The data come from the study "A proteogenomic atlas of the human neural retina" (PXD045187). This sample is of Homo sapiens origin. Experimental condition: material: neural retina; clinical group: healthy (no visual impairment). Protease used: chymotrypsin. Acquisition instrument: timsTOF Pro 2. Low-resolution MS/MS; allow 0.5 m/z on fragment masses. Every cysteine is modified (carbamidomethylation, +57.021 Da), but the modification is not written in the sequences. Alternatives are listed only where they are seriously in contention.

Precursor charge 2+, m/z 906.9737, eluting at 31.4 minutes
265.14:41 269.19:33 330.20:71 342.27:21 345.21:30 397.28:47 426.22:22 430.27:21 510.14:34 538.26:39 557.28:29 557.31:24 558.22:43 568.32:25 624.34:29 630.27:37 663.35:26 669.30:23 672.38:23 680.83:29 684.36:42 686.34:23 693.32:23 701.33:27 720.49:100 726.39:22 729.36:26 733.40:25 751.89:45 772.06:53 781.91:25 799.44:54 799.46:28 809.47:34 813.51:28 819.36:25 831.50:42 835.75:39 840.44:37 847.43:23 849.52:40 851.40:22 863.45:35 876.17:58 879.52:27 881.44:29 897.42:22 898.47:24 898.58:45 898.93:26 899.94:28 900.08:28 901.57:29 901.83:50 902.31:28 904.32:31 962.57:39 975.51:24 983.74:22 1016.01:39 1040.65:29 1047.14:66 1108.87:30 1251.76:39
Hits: {"SELVQEYDEPILKHL": "99%"}
Mods: none
Error: +1.3 ppm
Explained intensity: 18%
Taxon: Homo sapiens
Residues the ladder does not order: E2-L3, V4-Q5, Y7-D8, P10-L12, H14-L15
Fragment ions: 720.49 [y6] | 330.20 [b3] | 397.28 [y3] | 849.52 [y7] | 863.45 [y14^2] | 269.19 [y2] | 557.28 [b5] | 686.34 [b6] | 669.30 [b6-17]